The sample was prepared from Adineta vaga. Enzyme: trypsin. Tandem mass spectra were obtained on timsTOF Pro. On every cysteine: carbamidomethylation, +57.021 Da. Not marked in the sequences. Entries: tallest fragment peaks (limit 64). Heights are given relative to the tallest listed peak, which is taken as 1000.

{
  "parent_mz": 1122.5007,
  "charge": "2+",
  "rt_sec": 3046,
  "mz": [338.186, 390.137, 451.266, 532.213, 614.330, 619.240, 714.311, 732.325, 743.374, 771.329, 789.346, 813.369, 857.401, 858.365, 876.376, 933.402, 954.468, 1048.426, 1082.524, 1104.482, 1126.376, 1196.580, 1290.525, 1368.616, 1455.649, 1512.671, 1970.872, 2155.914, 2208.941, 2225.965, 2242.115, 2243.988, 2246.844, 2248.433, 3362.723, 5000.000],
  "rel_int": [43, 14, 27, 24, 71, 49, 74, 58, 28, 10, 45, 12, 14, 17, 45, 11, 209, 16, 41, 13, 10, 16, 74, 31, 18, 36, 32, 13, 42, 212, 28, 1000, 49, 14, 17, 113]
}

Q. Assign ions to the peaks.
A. y2 at 338.186, y3 at 451.266, b5 at 532.213, y4 at 614.330, b6 at 619.240, b7-H2O at 714.311, b7 at 732.325, y5 at 743.374, b8-H2O at 771.329, b8 at 789.346, b9-H2O at 858.365, b9 at 876.376, b10 at 933.402, y7 at 954.468, b11 at 1048.426, y8 at 1082.524, y9 at 1196.580, b13 at 1290.525, y11 at 1368.616, y12 at 1455.649, y13 at 1512.671, y17 at 1970.872, y19-NH3 at 2155.914, prec at 2243.988

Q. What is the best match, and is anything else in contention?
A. AAMEESLGSGDNQPNEYIYR (confidence 0.99)

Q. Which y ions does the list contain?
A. y2, y3, y4, y5, y7, y8, y9, y11, y12, y13 and y17.

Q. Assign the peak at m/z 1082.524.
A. For m/z 1082.524, the assignment is y8: the last 8 residues (QPNEYIYR), charge 1+.

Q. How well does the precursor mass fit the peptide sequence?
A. Since the calculated m/z is 1122.4973, the error works out to +3.0 ppm.